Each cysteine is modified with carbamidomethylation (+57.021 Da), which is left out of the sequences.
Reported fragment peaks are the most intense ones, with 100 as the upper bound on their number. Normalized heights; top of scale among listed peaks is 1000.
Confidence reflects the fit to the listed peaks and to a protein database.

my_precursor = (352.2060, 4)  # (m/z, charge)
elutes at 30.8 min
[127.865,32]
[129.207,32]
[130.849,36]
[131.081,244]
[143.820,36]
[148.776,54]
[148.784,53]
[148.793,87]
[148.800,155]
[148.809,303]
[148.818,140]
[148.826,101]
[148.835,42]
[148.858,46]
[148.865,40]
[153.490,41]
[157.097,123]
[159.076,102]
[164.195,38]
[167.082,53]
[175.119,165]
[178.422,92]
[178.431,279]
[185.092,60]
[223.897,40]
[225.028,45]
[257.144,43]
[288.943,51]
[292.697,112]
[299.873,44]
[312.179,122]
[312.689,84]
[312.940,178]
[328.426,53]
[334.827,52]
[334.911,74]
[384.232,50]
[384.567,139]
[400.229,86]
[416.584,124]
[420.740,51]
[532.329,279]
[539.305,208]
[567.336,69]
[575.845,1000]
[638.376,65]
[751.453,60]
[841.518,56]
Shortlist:
#1 ASPSGVRLVGGLHR | 99%
Elemental formula: C60H104N22O17; Calculated mass: 1404.7950 Da; Error: -0.1 ppm; Matched intensity: 53%; Backbone bonds with an ion: 8 of 13; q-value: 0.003; From protein: CD5 antigen-like (CD5L, O43866); Position in protein: 19-32; Residues the ladder does not order: A1-S2, G5-R7, G10-L12
Marked peaks: a2 (131.08) | internal-GV (157.10) | b2 (159.08) | internal-SP-H2O (167.08) | y1 (175.12) | internal-SP (185.09) | y2 (312.18) | y12++++ (312.69) | y11+++ (384.23) | internal-SGVR (400.23) | y12+++ (416.58) | y10++ (532.33) | y5 (539.31) | y11-NH3++ (567.34) | y11++ (575.85) | y6 (638.38) | y7 (751.45)

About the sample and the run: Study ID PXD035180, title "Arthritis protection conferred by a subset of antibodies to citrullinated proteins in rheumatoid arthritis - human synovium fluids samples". Organism of origin: Homo sapiens. Synovial fluid from rheumatoid arthritis patients was subjected to immunoprecipitation with monoclonal anti-citrullinated protein antibodies (E4, L2, and the non-citrulline-binding mutant E4m) to identify captured proteins. Sample conditions: material: synovial fluid, immunoprecipitated; clinical group: rheumatoid arthritis. The peptides come from proteins digested with trypsin. Instrument used: Orbitrap Fusion Lumos. Fragmentation used: HCD.